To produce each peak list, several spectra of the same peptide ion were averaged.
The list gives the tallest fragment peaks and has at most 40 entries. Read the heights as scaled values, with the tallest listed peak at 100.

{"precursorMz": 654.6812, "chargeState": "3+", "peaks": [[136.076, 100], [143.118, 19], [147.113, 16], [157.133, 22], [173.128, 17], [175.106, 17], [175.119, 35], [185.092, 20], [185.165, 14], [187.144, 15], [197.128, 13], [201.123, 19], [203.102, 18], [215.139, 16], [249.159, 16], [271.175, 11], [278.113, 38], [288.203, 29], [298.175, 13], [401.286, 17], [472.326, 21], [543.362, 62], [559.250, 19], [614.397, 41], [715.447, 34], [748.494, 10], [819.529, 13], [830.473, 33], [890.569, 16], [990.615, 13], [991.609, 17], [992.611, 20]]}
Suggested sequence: GGYINALVTDQDTAAAILR
Estimated probability: 99%
Runners-up: none
Modifications: none | Monoisotopic mass: 1961.0218 Da | Share of listed intensity explained: 62% | Protein: Transcriptional regulator LsrR (lsrR, P76141) | Protein positions: 298-316
Explained peaks:
m/z 175.12: y1
m/z 288.20: y2
m/z 401.29: y3
m/z 472.33: y4
m/z 543.36: y5
m/z 614.40: y6
m/z 715.45: y7
m/z 830.47: y8
m/z 278.11: b3
m/z 271.18: y2-NH3
m/z 559.25: b6-NH3
m/z 173.13: internal-VT-CO
m/z 201.12: internal-VT
m/z 136.08: immonium Y

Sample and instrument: The material is from Escherichia coli. Fragmented using HCD.